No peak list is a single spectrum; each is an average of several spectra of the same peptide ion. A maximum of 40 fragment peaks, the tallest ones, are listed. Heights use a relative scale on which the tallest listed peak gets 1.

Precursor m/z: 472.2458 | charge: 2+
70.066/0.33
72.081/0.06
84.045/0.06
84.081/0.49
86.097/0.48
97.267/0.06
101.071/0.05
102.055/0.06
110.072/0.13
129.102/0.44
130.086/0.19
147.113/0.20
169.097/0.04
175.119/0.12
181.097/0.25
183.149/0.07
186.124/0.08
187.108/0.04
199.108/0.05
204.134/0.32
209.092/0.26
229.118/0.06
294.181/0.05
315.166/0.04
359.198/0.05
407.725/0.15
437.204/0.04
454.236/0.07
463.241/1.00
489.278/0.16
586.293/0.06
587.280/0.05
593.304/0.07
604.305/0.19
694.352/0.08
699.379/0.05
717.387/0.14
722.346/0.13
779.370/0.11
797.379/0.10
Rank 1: EPLDREGK
Match probability: 0.99
Close rivals: -
Modifications: none | Formula: C39H66N12O15 | Bonds covered: 6 of 7 | Protein: UTP--glucose-1-phosphate uridylyltransferase (galF, P0AAB6) | Position in protein: 181-188 | Order not shown by the fragments: R5-E6
Annotated peaks: 463.241 -> parent-18^2; 84.081 -> imm. K-17; 86.097 -> imm. L/I; 129.102 -> y1-18; 70.066 -> imm. P; 204.134 -> y2; 209.092 -> b2-18; 147.113 -> y1; 130.086 -> y1-17; 604.305 -> y5; 489.278 -> y4; 407.725 -> y7^2; 717.387 -> y6; 722.346 -> b6-18; 779.370 -> b7-18; 797.379 -> b7; 186.124 -> y2-18; 593.304 -> b5-18; 84.045 -> imm. E-18; 229.118 -> internal LD; 102.055 -> a1; 586.293 -> y5-18; 587.280 -> y5-17; 359.198 -> y6^2; 699.379 -> y6-18; 199.108 -> a2; 315.166 -> y3-18; 187.108 -> y2-17; 437.204 -> b4-18

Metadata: Organism of origin: Escherichia coli. MS2 fragmentation method: HCD.